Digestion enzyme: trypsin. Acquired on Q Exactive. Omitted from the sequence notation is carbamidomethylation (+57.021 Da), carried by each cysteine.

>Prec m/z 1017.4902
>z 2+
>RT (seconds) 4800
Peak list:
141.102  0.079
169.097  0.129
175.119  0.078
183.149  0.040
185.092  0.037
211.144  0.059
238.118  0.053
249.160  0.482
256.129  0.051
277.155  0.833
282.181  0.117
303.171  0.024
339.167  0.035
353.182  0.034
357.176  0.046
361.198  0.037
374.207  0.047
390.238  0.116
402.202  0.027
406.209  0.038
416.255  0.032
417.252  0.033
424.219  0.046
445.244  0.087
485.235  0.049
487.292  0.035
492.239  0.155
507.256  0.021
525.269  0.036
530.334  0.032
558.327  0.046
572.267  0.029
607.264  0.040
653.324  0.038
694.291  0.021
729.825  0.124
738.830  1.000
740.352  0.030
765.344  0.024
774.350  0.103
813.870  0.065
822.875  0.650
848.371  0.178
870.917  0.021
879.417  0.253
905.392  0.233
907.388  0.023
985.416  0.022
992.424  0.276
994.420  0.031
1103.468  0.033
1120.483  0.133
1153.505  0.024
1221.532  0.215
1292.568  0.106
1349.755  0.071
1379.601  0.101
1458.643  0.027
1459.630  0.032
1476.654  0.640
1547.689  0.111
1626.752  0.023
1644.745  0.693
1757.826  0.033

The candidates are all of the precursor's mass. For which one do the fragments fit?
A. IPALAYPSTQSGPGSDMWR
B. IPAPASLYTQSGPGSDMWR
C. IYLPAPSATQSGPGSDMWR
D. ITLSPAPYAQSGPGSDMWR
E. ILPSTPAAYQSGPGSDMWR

Answer: C

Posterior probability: 99%
Explained peaks: [(738.830, "y14^2"), (277.155, "b2"), (1644.745, "y16"), (822.875, "y16^2"), (1476.654, "y14"), (249.160, "a2"), (992.424, "y9"), (879.417, "y17^2"), (905.392, "y8"), (1221.532, "y11"), (848.371, "y7"), (492.239, "y3"), (1120.483, "y10"), (169.097, "internal-PA"), (729.825, "y14-18^2"), (282.181, "internal-LPA"), (390.238, "b3"), (1547.689, "y15"), (1292.568, "y12"), (774.350, "y15^2"), (1379.601, "y13"), (445.244, "internal-YLPA"), (141.102, "internal-PA-28"), (175.119, "y1"), (813.870, "y16-18^2"), (211.144, "internal-LP"), (238.118, "internal-APS-18"), (256.129, "internal-APS"), (485.235, "internal-PSATQ"), (374.207, "internal-YLP"), (558.327, "b5"), (357.176, "internal-PSAT"), (424.219, "internal-PAPSA"), (607.264, "y4"), (183.149, "internal-LP-28"), (361.198, "y2"), (185.092, "internal-PS"), (525.269, "internal-PAPSAT"), (487.292, "b4"), (353.182, "internal-PAPS"), (1757.826, "y17"), (530.334, "a5"), (1459.630, "y14-17"), (572.267, "internal-PSATQS"), (1458.643, "y14-18"), (765.344, "y15-18^2"), (694.291, "y5")]